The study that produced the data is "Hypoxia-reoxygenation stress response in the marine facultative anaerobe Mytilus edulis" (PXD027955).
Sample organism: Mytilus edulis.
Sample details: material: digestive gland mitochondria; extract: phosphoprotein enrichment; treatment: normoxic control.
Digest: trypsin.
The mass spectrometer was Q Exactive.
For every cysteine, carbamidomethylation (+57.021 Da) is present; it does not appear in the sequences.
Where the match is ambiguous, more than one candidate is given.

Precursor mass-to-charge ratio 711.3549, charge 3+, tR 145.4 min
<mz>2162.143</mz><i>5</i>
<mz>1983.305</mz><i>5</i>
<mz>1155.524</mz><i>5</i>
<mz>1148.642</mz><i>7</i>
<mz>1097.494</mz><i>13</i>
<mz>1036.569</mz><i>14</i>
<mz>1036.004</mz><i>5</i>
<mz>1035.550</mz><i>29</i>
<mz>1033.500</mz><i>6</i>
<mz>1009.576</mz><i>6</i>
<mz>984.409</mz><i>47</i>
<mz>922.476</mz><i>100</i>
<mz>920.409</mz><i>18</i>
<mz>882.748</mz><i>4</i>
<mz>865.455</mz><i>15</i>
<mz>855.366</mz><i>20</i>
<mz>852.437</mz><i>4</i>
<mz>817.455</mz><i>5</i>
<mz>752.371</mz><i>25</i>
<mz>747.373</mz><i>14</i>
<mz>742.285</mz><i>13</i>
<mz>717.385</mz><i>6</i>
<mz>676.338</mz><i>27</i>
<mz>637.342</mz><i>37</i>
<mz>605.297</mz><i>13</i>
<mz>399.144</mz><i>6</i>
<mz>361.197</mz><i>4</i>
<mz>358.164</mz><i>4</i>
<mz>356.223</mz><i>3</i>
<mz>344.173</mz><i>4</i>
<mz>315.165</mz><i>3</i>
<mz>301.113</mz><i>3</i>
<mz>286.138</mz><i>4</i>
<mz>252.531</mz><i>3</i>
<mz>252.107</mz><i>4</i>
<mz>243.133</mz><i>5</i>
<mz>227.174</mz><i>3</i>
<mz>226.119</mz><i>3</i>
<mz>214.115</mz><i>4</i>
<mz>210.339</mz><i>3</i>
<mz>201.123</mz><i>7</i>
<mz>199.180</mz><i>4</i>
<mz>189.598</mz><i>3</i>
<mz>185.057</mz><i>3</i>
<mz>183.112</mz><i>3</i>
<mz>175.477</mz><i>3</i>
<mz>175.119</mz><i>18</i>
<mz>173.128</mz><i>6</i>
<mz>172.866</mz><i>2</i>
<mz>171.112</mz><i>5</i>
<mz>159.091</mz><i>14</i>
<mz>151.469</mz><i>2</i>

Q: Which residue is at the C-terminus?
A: Arginine, R.

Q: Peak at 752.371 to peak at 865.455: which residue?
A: The difference is 113.084, which corresponds to leucine or isoleucine (L/I), residue mass 113.084.

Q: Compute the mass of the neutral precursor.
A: Neutral mass = 3 × (m/z − 1.00728) = 2131.043 Da.

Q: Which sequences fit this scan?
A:
  GGHM(ox)IDDLELIGLDYLWR	almost certain, 99%

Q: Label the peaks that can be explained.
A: imm. W at 159.091, int IG at 171.112, y1 at 175.119, int LI-CO at 199.180, int LI at 227.174, int LE at 243.133, b3 at 252.107, int GLD at 286.138, y2-NH3 at 344.173, y2 at 361.197, b4 at 399.144, y4 at 637.342, b7 at 742.285, y5 at 752.371, b8 at 855.366, y6 at 865.455, b9-CH4SO at 920.409, y7 at 922.476, b9 at 984.409, b10-CH4SO at 1033.500, y8 at 1035.550, b10 at 1097.494, y9 at 1148.642

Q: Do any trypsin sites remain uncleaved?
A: Zero missed sites.

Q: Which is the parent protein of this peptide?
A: ubiquitinyl hydrolase 1 (MEDL_16829, A0A8S3R4V8), residues 764 to 781.

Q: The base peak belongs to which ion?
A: At m/z 922.476: y7, corresponding to the last 7 residues (GLDYLWR), charge 1+.

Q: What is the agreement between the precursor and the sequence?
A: Calculation gives m/z 711.3542, hence an error of +1.0 ppm.